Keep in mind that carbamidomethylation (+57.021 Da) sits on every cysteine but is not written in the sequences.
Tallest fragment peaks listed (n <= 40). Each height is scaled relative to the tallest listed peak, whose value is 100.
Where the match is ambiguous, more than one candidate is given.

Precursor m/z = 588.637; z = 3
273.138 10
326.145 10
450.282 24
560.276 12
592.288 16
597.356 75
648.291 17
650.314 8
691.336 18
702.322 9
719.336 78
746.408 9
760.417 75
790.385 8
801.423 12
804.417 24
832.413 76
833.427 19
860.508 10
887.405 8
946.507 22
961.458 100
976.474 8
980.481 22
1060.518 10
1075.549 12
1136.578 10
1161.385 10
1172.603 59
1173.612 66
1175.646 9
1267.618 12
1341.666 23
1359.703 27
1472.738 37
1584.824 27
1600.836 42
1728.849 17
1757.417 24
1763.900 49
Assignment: YKNWPESVYFFKR 0.99
Mods: none
Theoretical neutral mass: 1762.8831 Da
Share of listed intensity explained: 46%
Backbone bonds with an ion: 8 of 12
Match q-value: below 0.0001
Residues the ladder does not order: N3-W4, S7-V8, F11-R13
Identified fragments:
450.282,y3
592.288,b4
597.356,y4
760.417,y5
887.405,b7-H2O
946.507,y7
1075.549,y8
1172.603,y9
1173.612,y9 M+1
1341.666,y10-NH3
1472.738,y11
1600.836,y12
1763.900,parent

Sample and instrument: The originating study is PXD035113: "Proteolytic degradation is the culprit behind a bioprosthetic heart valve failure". The origin of the sample is Homo sapiens. The enzyme used for digestion was trypsin. Source instrument: maXis.